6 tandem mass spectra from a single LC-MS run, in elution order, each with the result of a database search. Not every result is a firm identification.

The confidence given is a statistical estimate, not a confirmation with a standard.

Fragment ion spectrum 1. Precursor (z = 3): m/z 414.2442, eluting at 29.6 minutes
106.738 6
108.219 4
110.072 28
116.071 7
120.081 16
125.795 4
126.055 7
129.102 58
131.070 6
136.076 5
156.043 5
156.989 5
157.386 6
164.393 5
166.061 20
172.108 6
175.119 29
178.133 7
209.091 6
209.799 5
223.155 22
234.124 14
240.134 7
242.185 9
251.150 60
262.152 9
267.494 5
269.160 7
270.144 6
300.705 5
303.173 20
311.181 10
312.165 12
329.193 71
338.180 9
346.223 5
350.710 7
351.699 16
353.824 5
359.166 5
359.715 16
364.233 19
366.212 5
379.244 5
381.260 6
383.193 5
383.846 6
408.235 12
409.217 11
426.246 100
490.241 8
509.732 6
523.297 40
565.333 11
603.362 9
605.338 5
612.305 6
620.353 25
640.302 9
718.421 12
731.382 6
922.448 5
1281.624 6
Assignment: LHLKEPPPPGR
Estimated confidence: 99%
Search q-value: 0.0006
Interpreted peaks: y4 (426.246), y3 (329.193), b2 (251.150), y5 (523.297), y1 (175.119), imm H (110.072), y6 (620.353), a2 (223.155), b3 (364.233), b6++ (359.715), b7++ (408.235), y3-NH3 (312.165), b6 (718.421), y4-NH3 (409.217), y3-H2O (311.181), internal LK (242.185), b5-H2O (603.362), y5++ (262.152), b6-H2O++ (350.710), y7-H2O (731.382), internal HLK (379.244), b3-H2O (346.223)

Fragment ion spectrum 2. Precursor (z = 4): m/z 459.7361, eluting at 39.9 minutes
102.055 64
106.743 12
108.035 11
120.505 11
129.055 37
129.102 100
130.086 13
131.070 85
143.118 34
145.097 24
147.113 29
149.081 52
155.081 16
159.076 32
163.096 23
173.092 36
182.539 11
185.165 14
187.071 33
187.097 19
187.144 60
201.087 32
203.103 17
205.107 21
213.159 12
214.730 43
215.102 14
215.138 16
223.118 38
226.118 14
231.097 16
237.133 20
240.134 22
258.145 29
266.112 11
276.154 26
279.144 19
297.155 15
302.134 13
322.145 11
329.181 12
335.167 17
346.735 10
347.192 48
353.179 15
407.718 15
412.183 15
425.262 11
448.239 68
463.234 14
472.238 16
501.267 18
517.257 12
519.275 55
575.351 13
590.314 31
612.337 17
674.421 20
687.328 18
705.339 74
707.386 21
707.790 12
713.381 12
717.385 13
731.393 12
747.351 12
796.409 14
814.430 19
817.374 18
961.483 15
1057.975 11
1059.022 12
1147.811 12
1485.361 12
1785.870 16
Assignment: TLKGETTTEAVDAATAEK
Estimated confidence: 99%
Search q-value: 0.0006
Interpreted peaks: y1-H2O (129.102), y7 (705.339), y4 (448.239), imm E (102.055), a2 (187.144), y5 (519.275), y3 (347.192), y6 (590.314), y2-H2O (258.145), y1 (147.113), y2 (276.154), b8-H2O (814.430), y7-H2O (687.328), y5-H2O (501.267), b6-H2O (612.337), b9-H2O++ (472.238), b2 (215.138), b9 (961.483), b8-H2O++ (407.718), y1-NH3 (130.086), internal TEA (302.134), b7-H2O (713.381), y15++ (747.351), y3-H2O (329.181), b7 (731.393)

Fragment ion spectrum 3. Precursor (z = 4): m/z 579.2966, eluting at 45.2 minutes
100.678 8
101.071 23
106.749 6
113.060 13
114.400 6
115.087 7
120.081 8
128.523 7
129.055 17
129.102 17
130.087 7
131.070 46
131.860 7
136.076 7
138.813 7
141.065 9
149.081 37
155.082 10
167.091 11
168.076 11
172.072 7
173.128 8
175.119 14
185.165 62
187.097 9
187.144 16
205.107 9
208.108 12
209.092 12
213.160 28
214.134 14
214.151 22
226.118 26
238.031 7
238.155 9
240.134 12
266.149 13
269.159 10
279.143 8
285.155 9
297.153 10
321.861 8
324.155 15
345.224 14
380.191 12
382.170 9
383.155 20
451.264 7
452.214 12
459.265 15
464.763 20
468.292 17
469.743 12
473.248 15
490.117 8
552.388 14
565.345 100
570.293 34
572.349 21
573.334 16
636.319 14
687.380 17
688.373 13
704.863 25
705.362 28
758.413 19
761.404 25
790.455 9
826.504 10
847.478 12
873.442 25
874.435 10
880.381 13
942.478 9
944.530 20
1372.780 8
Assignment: QPPPAPPEQADGNAPGPQPPPVR
Estimated confidence: 90%
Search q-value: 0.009
Interpreted peaks: y5 (565.345), b2 (226.118), a1 (101.071), y9 (944.530), y4 (468.292), internal PPE (324.155), b5-H2O (473.248), y1 (175.119), internal PPA (266.149), b2-NH3 (209.092), internal PGPQ (380.191), internal PPEQ (452.214), b2-H2O (208.108), y8 (847.478), y7 (790.455), y4-NH3 (451.264)

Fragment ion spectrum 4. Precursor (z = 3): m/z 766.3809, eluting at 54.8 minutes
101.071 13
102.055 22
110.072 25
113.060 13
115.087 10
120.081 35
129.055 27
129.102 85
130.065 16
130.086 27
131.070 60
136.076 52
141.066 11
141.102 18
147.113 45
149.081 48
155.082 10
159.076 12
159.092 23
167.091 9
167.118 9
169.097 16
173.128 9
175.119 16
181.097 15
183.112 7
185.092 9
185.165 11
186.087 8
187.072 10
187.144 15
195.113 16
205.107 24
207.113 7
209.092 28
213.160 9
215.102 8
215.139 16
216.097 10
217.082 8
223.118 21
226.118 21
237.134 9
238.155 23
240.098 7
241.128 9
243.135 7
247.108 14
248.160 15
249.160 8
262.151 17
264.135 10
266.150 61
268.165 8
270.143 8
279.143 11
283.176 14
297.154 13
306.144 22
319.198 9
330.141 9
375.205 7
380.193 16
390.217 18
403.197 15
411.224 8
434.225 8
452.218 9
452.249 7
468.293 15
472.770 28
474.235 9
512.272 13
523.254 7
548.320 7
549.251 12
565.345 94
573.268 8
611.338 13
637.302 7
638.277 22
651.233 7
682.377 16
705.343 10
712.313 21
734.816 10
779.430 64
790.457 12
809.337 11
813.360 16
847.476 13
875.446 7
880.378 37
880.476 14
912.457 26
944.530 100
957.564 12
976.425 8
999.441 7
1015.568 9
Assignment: [Gln->pyro-Glu]-QPPPAPPEQADGNAPGPQPPPVR
Estimated confidence: 99%
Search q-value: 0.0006
Interpreted peaks: y9 (944.530), y5 (565.345), internal PPA (266.150), y9++ (472.770), b2 (209.092), y18++ (912.457), imm E (102.055), b3 (306.144), internal PPEQAD (638.277), internal APG (226.118), y1 (175.119), internal PGPQ (380.193), a2 (181.097), b4 (403.197), y4 (468.293), y5++ (283.176), y8 (847.476), imm Q (101.071), y7 (790.457), y10 (1015.568), b5 (474.235), y5-NH3 (548.320), a4 (375.205), internal PPEQA (523.254)

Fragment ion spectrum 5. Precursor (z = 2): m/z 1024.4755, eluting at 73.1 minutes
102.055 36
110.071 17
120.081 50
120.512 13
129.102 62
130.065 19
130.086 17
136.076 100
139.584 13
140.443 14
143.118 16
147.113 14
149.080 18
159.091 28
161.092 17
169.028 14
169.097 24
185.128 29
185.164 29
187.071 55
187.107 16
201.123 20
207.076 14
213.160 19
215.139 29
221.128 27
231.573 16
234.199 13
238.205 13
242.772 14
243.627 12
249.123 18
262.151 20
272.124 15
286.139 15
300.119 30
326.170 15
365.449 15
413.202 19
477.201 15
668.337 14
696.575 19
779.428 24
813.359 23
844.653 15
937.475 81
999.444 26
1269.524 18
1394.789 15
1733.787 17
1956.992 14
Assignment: not identified

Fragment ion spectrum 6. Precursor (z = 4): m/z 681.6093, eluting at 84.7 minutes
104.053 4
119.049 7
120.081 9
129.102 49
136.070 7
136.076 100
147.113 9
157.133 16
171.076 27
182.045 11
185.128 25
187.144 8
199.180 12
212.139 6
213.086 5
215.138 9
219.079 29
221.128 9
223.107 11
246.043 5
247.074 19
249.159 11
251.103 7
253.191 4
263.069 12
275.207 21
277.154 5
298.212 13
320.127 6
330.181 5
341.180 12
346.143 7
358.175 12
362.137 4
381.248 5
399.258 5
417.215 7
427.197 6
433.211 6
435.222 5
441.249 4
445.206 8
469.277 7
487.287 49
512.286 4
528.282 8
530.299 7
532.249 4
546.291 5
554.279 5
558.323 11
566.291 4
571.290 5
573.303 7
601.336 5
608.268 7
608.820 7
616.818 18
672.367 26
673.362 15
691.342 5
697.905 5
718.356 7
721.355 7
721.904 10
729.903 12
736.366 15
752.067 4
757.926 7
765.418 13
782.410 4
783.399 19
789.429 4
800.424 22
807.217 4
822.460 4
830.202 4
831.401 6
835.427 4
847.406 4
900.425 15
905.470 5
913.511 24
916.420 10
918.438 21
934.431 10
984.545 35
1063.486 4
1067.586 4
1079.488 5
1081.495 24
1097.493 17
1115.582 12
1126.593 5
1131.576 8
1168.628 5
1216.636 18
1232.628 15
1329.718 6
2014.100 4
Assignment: DMVKPPYSYIALITM[Oxidation]AIQNAPDKK
Estimated confidence: 99%
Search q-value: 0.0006
Interpreted peaks: imm Y (136.076), y4 (487.287), y1-H2O (129.102), y9 (984.545), a2 (219.079), y6 (672.367), internal IA (185.128), b9 (1081.495), y8 (913.511), y7 (800.424), b8 (918.438), y2 (275.207), y7-NH3 (783.399), b2 (247.074), y11++ (616.818), internal IA-CO (157.133), b8-H2O (900.425), y12++ (673.362), y11 (1232.628), y14++ (765.418), internal IAL (298.212), internal PDK (341.180), y13++ (729.903), internal PPY (358.175), internal YI-CO (249.159), internal YS-CO (223.107), y5 (558.323), internal IT (215.138), y1 (147.113), internal PPYS (445.206), internal IT-CO (187.144), y10 (1131.576), internal PPYSYI (721.355), internal PPYSY (608.268), y4-H2O (469.277), b3 (346.143), internal YS (251.103), b7 (831.401), internal TM[Oxidation]A (320.127), internal ITM[Oxidation]A (433.211), internal PD (213.086), y11-CH4SO (1168.628), internal ALIT (399.258), y13-CH4SO++ (697.905), b5 (571.290), internal YI (277.154), internal SYIA (435.222), y7-H2O (782.410), y10-CH4SO (1067.586), b9-H2O (1063.486), y10++ (566.291), imm M (104.053), b9-H2O++ (532.249)

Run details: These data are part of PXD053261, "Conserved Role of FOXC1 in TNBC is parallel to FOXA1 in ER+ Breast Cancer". Sample: Homo sapiens. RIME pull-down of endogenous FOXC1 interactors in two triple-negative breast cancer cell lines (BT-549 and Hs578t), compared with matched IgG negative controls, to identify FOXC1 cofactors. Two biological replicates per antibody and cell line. Recorded for this sample: strain: BT-549; material: cells (chromatin lysate); health: triple-negative breast cancer; medium: RPMI 1640 with 10% FBS; treatment: anti-FOXC1 pull-down; extract: RIME immunoprecipitation, on-bead tryptic digest. Digestion was done with trypsin. The spectra come from Q Exactive HF, and fragmentation was by HCD.